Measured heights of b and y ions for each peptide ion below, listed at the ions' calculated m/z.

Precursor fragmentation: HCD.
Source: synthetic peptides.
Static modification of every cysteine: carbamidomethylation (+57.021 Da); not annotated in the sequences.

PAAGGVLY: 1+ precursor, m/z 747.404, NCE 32
(169.097, 26%) b2,
(182.081, 3%) y1,
(240.134, 38%) b3,
(295.165, 14%) y2,
(297.156, 21%) b4,
(354.177, 82%) b5,
(453.246, 100%) b6,
(566.330, 35%) b7,
(579.314, 3%) y6

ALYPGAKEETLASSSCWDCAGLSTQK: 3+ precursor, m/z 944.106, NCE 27
(147.113, 15%) y1,
(185.128, 30%) b2,
(275.171, 16%) y2,
(348.192, 31%) b3,
(376.219, 36%) y3,
(445.245, 8%) b4,
(463.251, 100%) y4,
(530.769, 10%) b10++,
(573.303, 7%) b6,
(576.335, 17%) y5,
(583.269, 9%) y10++,
(587.311, 5%) b11++,
(622.830, 9%) b12++,
(633.357, 66%) y6,
(663.284, 12%) y11++,
(666.346, 9%) b13++,
(704.394, 36%) y7,
(830.441, 4%) b8,
(864.424, 45%) y8,
(926.433, 3%) b17++,
(959.483, 8%) b9,
(979.451, 85%) y9,
(1060.531, 21%) b10,
(1129.507, 3%) y20++,
(1165.531, 63%) y10,
(1173.615, 13%) b11,
(1242.062, 25%) y23++,
(1244.652, 16%) b12,
(1325.561, 30%) y11,
(1331.684, 7%) b13,
(1412.593, 20%) y12,
(1418.716, 4%) b14,
(1499.625, 10%) y13,
(1505.748, 3%) b15,
(1586.657, 14%) y14,
(1665.779, 4%) b16

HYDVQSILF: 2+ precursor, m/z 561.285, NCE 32
(166.086, 61%) y1,
(279.170, 59%) y2,
(301.130, 20%) b2,
(322.145, 13%) b5++,
(365.661, 16%) b6++,
(416.156, 21%) b3,
(515.225, 45%) b4,
(643.283, 53%) b5,
(730.315, 100%) b6,
(843.400, 46%) b7,
(956.484, 11%) b8

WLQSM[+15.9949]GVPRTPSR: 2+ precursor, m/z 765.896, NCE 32
(175.119, 100%) y1,
(300.171, 67%) b2,
(359.204, 67%) y3,
(428.229, 33%) b3,
(460.251, 33%) y4,
(713.405, 67%) y6

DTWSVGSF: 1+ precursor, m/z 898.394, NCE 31
(166.086, 28%) y1,
(217.082, 100%) b2,
(253.118, 42%) y2,
(310.140, 31%) y3,
(403.161, 56%) b3,
(409.208, 17%) y4,
(490.193, 64%) b4

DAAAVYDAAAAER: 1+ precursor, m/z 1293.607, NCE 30
(175.119, 28%) y1,
(258.108, 5%) b3,
(329.146, 18%) b4,
(375.199, 4%) y3,
(428.214, 8%) b5,
(588.310, 100%) y6,
(591.277, 5%) b6,
(703.337, 8%) y7,
(777.341, 8%) b8,
(848.378, 7%) b9,
(919.416, 5%) b10,
(1178.580, 59%) y12

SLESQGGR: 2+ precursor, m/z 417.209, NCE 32
(175.119, 12%) y1,
(201.123, 34%) b2,
(232.140, 3%) y2,
(289.162, 15%) y3,
(330.166, 2%) b3,
(417.220, 15%) y4,
(504.252, 62%) y5,
(633.295, 100%) y6,
(746.379, 2%) y7

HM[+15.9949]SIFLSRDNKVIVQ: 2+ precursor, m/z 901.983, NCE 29
(147.076, 23%) y1,
(246.145, 17%) y2,
(285.102, 25%) b2,
(359.229, 5%) y3,
(372.134, 5%) b3,
(458.297, 3%) y4,
(485.218, 7%) b4,
(586.392, 4%) y5,
(673.338, 32%) b11++,
(700.435, 3%) y6,
(722.872, 60%) b12++,
(745.370, 3%) b6,
(779.414, 84%) b13++,
(828.948, 100%) b14++,
(833.453, 10%) y14++,
(988.503, 3%) b8,
(1058.595, 6%) y9,
(1103.530, 3%) b9,
(1171.679, 6%) y10,
(1318.748, 14%) y11,
(1345.668, 4%) b11,
(1431.832, 4%) y12,
(1444.737, 8%) b12,
(1518.864, 24%) y13,
(1557.821, 3%) b13

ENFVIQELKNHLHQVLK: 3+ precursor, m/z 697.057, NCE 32
(147.113, 14%) y1,
(244.093, 50%) b2,
(260.197, 15%) y2,
(359.265, 10%) y3,
(391.161, 31%) b3,
(437.767, 2%) y7++,
(487.324, 13%) y4,
(490.230, 8%) b4,
(494.788, 3%) y8++,
(558.835, 5%) y9++,
(603.314, 1%) b5,
(615.378, 12%) y10++,
(624.383, 22%) y5,
(679.899, 17%) y11++,
(737.467, 10%) y6,
(743.928, 34%) y12++,
(800.470, 100%) y13++,
(850.004, 40%) y14++,
(865.952, 1%) b14++,
(874.526, 9%) y7,
(923.539, 26%) y15++,
(972.029, 1%) b16++,
(980.560, 5%) y16++,
(988.569, 14%) y8,
(1116.664, 9%) y9,
(1229.748, 4%) y10,
(1358.790, 4%) y11

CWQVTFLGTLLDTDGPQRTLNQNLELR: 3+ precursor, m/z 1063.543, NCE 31
(175.119, 9%) y1,
(288.203, 10%) y2,
(347.117, 38%) b2,
(475.176, 61%) b3,
(574.244, 14%) b4,
(675.292, 4%) b5,
(769.924, 100%) y13++,
(822.360, 2%) b6,
(827.437, 1%) y14++,
(877.961, 27%) y15++,
(886.474, 2%) y7,
(935.474, 9%) y16++,
(992.016, 8%) y17++,
(1048.558, 7%) y18++,
(1099.082, 9%) y19++,
(1100.606, 5%) y9,
(1127.593, 47%) y20++,
(1184.135, 23%) y21++,
(1257.669, 21%) y22++,
(1308.193, 42%) y23++,
(1357.727, 16%) y24++,
(1421.756, 12%) y25++,
(1538.840, 6%) y13

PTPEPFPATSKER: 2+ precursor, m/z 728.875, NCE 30
(175.119, 5%) y1,
(199.108, 37%) b2,
(394.717, 21%) y7++,
(425.203, 12%) b4,
(468.251, 5%) y8++,
(516.777, 74%) y9++,
(519.289, 1%) y4,
(581.299, 8%) y10++,
(620.336, 2%) y5,
(629.825, 84%) y11++,
(680.349, 17%) y12++,
(691.373, 2%) y6,
(788.426, 52%) y7,
(935.495, 5%) y8,
(1032.547, 100%) y9,
(1161.590, 7%) y10,
(1258.643, 31%) y11,
(1359.690, 3%) y12

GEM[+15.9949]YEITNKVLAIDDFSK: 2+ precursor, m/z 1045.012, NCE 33
(147.113, 31%) y1,
(187.071, 26%) b2,
(234.145, 78%) y2,
(334.107, 100%) b3,
(381.213, 61%) y3,
(496.240, 56%) y4,
(497.170, 18%) b4,
(611.267, 82%) y5,
(626.213, 42%) b5,
(724.351, 54%) y6,
(732.409, 8%) y13++,
(739.297, 14%) b6,
(795.388, 69%) y7,
(796.930, 6%) y14++,
(840.344, 8%) b7,
(878.462, 10%) y15++,
(908.472, 75%) y8,
(951.979, 6%) y16++,
(954.387, 3%) b8,
(1007.541, 48%) y9,
(1082.482, 4%) b9,
(1135.636, 19%) y10,
(1181.551, 15%) b10,
(1249.679, 30%) y11,
(1294.635, 6%) b11,
(1350.726, 65%) y12,
(1365.672, 7%) b12,
(1463.810, 25%) y13,
(1592.853, 13%) y14,
(1755.916, 4%) y15

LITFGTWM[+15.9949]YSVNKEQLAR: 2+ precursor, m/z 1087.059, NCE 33
(175.119, 27%) y1,
(227.175, 45%) b2,
(246.156, 13%) y2,
(328.223, 31%) b3,
(359.240, 10%) y3,
(487.299, 31%) y4,
(616.341, 36%) y5,
(744.436, 15%) y6,
(770.882, 22%) y12++,
(821.406, 9%) y13++,
(849.917, 20%) y14++,
(858.479, 55%) y7,
(923.451, 20%) y15++,
(957.548, 38%) y8,
(973.975, 27%) y16++,
(1044.580, 92%) y9,
(1207.643, 100%) y10,
(1354.678, 27%) y11,
(1540.758, 14%) y12,
(1698.827, 19%) y14

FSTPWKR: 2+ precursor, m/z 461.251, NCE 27
(175.119, 10%) y1,
(235.108, 17%) b2,
(293.677, 25%) y4++,
(303.214, 3%) y2,
(336.155, 1%) b3,
(344.200, 43%) y5++,
(387.716, 17%) y6++,
(489.293, 8%) y3,
(586.346, 100%) y4,
(687.394, 32%) y5,
(774.426, 29%) y6